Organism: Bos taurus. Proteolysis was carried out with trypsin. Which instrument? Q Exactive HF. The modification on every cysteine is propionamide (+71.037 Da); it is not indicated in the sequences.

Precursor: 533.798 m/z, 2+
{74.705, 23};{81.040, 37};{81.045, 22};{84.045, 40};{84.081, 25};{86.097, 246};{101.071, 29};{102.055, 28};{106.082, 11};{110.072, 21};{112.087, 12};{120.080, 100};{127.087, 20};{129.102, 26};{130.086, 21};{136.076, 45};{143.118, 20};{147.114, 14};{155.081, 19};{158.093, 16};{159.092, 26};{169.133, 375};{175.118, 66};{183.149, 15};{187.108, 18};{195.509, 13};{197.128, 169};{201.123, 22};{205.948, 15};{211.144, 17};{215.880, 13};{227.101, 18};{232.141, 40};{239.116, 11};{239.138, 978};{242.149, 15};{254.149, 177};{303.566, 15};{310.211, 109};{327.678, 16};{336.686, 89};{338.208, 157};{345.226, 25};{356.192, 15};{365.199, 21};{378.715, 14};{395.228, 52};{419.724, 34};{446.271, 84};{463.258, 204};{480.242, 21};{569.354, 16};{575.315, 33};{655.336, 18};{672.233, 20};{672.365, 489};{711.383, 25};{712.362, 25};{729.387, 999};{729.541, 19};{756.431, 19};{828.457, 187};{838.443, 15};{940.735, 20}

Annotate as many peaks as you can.
  175.12 y1
  232.14 y2
  345.23 y3
  446.27 y4
  575.32 y5
  672.37 y6
  336.69 y6^2
  729.39 y7
  365.20 y7^2
  828.46 y8
  463.26 y9^2
  239.14 b2
  338.21 b3
  395.23 b4
  158.09 y1-NH3
  655.34 y6-NH3
  327.68 y6-H2O^2
  711.38 y7-H2O
  712.36 y7-NH3
  356.19 y7-H2O^2
  211.14 a2
  310.21 a3
  127.09 internal-GP-CO
  155.08 internal-GP
  169.13 internal-PV-CO
  197.13 internal-PV
  227.10 internal-PE
  254.15 internal-PVG
  480.24 internal-PVGPE
  84.05 imm E-H2O
  86.10 imm L/I
  102.06 imm E
  112.09 imm R-NH3

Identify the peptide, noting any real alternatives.
(+27.99)-IPVGPETLGR
Confidence: good
Close rivals: none close